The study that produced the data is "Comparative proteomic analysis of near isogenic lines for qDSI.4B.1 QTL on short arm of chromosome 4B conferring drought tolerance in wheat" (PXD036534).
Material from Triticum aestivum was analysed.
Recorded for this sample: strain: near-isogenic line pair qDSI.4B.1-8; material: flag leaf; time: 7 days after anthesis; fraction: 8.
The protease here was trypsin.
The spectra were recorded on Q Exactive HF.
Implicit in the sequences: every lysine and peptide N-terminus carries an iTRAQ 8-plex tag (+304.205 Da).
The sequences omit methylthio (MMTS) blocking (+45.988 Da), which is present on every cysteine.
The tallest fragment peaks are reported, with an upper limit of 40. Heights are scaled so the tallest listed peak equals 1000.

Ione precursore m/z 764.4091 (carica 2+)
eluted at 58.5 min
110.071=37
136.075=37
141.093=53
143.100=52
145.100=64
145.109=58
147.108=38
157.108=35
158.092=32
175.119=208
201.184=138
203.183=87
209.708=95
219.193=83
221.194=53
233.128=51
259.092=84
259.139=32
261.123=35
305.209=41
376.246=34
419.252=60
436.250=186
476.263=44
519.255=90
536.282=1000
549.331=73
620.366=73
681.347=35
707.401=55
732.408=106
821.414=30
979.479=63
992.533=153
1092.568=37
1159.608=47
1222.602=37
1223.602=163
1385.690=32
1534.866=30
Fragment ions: 175.119 y1; 536.282 y4; 821.414 y7; 979.479 y9; 1092.568 y10; 436.250 b1; 549.331 b2; 620.366 b3; 707.401 b4; 992.533 b7; 157.108 y1-H2O; 158.092 y1-NH3; 259.139 y2-NH3; 519.255 y4-NH3; 233.128 int. PY-CO; 261.123 int. PY; 136.075 immonium Y; 305.209 whole tag
Hits:
1. MLASLGDPYTR	99%
Chemical formula: C60[13C]7H110N17[15N]O20S | Calculated mass: 1526.8070 Da | Backbone bonds with an ion: 6 of 10 | Order not shown by the fragments: L5-D7, P8-T10